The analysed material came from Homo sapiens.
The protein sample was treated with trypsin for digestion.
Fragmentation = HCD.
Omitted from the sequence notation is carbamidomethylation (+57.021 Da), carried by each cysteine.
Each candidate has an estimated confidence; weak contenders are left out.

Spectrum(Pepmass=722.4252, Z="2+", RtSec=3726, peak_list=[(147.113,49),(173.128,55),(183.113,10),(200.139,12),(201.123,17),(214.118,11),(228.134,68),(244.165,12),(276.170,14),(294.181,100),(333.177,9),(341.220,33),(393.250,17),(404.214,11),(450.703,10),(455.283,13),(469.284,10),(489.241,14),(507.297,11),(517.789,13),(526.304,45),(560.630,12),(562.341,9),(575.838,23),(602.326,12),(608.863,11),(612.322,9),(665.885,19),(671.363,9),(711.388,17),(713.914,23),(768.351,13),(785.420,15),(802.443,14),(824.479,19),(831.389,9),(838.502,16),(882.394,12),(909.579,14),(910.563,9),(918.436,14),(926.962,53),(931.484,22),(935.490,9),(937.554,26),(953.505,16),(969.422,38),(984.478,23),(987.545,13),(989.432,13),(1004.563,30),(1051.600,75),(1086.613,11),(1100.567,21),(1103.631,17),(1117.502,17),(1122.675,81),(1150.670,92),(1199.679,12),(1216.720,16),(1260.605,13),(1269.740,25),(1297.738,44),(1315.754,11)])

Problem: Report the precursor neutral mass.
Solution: 1442.836 Da, the result of (m/z minus 1.00728) times 2.

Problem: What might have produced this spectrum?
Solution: LNLVQRNVNVFK, 99%

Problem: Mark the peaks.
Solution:
mz,ion
147.113,y1
200.139,a2
214.118,NV internal
228.134,b2
276.170,y2-H2O
294.181,y2
341.220,b3
393.250,y3
469.284,b8^2
507.297,y4
517.789,b9-NH3^2
526.304,b9^2
575.838,b10^2
608.863,y10^2
665.885,y11^2
713.914,precursor-NH3^2
937.554,b8
987.545,y8-NH3
1004.563,y8
1051.600,b9
1086.613,y9-NH3
1103.631,y9
1122.675,a10
1150.670,b10
1199.679,y10-NH3
1216.720,y10
1269.740,a11
1297.738,b11

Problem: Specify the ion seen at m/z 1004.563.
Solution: m/z: 1004.563 | Ion: y8 | Description: the last 8 residues (QRNVNVFK), charge 1+

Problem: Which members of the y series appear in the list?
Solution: y1, y2, y3, y4, y8, y9, y10 and y11.

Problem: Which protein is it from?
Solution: L-lactate dehydrogenase B chain (LDHB, P07195), residues 108 to 119.